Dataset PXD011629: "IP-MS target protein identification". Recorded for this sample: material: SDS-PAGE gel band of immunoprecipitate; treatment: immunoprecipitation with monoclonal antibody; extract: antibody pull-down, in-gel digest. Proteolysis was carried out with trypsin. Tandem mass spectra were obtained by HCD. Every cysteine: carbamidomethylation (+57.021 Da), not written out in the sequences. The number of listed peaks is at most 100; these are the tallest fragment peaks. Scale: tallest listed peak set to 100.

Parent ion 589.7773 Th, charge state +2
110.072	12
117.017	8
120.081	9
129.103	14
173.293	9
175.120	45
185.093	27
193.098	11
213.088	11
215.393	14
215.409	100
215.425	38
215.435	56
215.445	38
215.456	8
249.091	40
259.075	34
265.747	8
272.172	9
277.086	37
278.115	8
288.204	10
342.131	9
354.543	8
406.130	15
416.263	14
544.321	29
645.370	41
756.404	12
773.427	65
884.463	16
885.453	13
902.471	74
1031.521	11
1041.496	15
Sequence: M[Oxidation]EEEAERLR
Est. probability: 99%
Alternatives: n/a
Mods: oxidation on M1
Formula: C46H79N15O19S
Intensity explained: 45%
Protein match: RNA-binding motif protein 25b (rbm25b, A8DZA0)
Species: Danio rerio
Interpreted peaks: {"y1": 175.120, "y2": 288.204, "y6": 773.427, "y7": 902.471, "y8": 1031.521, "b2": 277.086, "b3": 406.130, "y6-NH3": 756.404, "y7-H2O": 884.463, "y7-NH3": 885.453, "b2-CH4SO": 213.088, "b2-H2O": 259.075, "b3-CH4SO": 342.131, "a2": 249.091}